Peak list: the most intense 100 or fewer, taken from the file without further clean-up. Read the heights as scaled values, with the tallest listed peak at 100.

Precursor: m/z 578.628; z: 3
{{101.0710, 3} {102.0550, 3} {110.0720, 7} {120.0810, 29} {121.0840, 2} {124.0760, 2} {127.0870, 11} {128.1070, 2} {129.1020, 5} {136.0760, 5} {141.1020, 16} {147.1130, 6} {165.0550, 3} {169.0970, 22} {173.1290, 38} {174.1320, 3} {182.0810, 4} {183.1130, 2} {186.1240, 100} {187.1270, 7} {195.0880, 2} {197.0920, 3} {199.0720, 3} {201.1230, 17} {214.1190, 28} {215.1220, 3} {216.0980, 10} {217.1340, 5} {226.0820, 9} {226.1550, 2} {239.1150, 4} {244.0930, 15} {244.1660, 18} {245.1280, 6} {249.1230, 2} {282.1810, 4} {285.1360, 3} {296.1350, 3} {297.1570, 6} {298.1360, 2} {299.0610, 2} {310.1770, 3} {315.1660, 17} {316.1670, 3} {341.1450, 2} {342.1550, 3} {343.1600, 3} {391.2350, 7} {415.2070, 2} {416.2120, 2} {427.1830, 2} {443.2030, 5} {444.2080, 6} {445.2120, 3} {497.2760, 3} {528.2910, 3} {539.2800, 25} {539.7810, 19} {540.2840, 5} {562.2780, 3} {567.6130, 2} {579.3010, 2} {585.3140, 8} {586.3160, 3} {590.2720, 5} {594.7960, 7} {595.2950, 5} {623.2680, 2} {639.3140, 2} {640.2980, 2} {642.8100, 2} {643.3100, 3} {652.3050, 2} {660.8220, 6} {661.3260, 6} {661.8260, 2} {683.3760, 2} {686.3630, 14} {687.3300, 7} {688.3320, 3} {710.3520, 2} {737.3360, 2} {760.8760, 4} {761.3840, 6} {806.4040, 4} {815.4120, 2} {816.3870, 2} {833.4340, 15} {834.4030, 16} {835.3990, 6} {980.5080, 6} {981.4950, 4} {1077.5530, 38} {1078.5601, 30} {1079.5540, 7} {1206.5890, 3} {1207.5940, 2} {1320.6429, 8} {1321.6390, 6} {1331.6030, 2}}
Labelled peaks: 102.0550 -> imm. E; 110.0720 -> imm. H; 120.0810 -> imm. F; 121.0840 -> imm. F isotope; 129.1020 -> y1-H2O; 147.1130 -> y1; 173.1290 -> internal-VT-CO; 174.1320 -> internal-VT-CO isotope; 183.1130 -> internal-VT-H2O; 186.1240 -> a2; 187.1270 -> a2 isotope; 195.0880 -> internal-GH; 197.0920 -> b2-NH3; 201.1230 -> internal-VT; 214.1190 -> b2; 215.1220 -> b2 isotope; 216.0980 -> internal-NE-CO; 217.1340 -> internal-PF-CO; 226.0820 -> internal-NE-H2O; 226.1550 -> y2-H2O; 244.0930 -> internal-NE; 244.1660 -> y2; 245.1280 -> internal-PF; 249.1230 -> internal-FT; 285.1360 -> internal-HF; 296.1350 -> internal-TGH; 297.1570 -> b3-H2O; 298.1360 -> b3-NH3; 315.1660 -> b3; 316.1670 -> b3 isotope; 341.1450 -> internal-NEP; 342.1550 -> internal-GHF; 343.1600 -> internal-VNE; 391.2350 -> y3; 443.2030 -> internal-FTGH; 444.2080 -> internal-TVNE; 445.2120 -> internal-TVNE isotope; 528.2910 -> y4; 539.2800 -> y9(2+); 539.7810 -> y9(2+) isotope; 540.2840 -> y9(2+) 2nd isotope; 585.3140 -> y5; 586.3160 -> y5 isotope; 594.7960 -> y10-H2O(2+); 595.2950 -> y10-H2O(2+) isotope; 639.3140 -> b6-H2O; 640.2980 -> b6-NH3; 652.3050 -> y11-NH3(2+); 660.8220 -> y11(2+); 661.3260 -> y11(2+) isotope; 661.8260 -> y11(2+) 2nd isotope; 686.3630 -> y6; 687.3300 -> internal-PFFTGH; 688.3320 -> internal-PFFTGH isotope; 710.3520 -> y12(2+); 760.8760 -> y13(2+); 761.3840 -> y13(2+) isotope; 815.4120 -> y7-H2O; 833.4340 -> y7; 980.5080 -> y8; 1077.5530 -> y9; 1078.5601 -> y9 isotope; 1079.5540 -> y9 2nd isotope; 1206.5890 -> b11; 1207.5940 -> b11 isotope; 1320.6429 -> y11; 1321.6390 -> y11 isotope
Sequences that fit: {"NVTVNEPFFTGHFPK": "very high, 99%"}
Modified residues: none
Formula: C82H116N20O22
Monoisotopic mass: 1732.8573 Da
Share of listed intensity explained: 81%
Backbone bonds with an ion: 12 of 14
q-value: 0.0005
From protein: 3-hydroxyacyl-[acyl-carrier-protein] dehydratase FabZ (fabZ, Q2SWY7)
Taxon: Burkholderia thailandensis
Residues whose order the peaks leave open: N1-V2, N5-E6

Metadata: Organisms in this study: Homo sapiens and Burkholderia thailandensis. Sample conditions: extract: total lysate (input); fraction: gel band 9. Enzyme used for proteolysis: trypsin. The spectra were recorded on Q Exactive.